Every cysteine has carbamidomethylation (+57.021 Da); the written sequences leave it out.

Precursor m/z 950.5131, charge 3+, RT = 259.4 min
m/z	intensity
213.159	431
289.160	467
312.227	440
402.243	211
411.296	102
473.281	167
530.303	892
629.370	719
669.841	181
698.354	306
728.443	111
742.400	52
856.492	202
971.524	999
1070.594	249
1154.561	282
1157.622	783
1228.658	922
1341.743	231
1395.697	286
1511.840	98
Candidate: LVVVESDPEDAIAGLIASVDQVVGALGGR
Match probability: 99%
Mods: none
Intensity explained: 94%
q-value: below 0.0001
Protein match: Metal ABC transporter substrate-binding protein (PP_3804, Q88GC0)
Protein's organism: Pseudomonas putida
Measured neutral mass: 2848.517 Da
Peak assignments: 289.160 y3; 402.243 y4; 473.281 y5; 530.303 y6; 629.370 y7; 728.443 y8; 856.492 y9; 971.524 y10; 1070.594 y11; 1157.622 y12; 1228.658 y13; 1341.743 y14; 1511.840 y16; 213.159 b2; 312.227 b3; 411.296 b4; 742.400 b7; 1154.561 b11; 1395.697 b14

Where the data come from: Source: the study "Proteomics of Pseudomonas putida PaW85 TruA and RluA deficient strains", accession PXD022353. Biological source: Pseudomonas putida KT2440. Sample details: strain: PaW85 (KT2440 isogenic); material: whole cells; genotype: rluA deletion; medium: M9 glucose + casamino acids; time: mid-log phase. The digesting enzyme was trypsin. The experiment used LTQ Orbitrap XL as its mass spectrometer.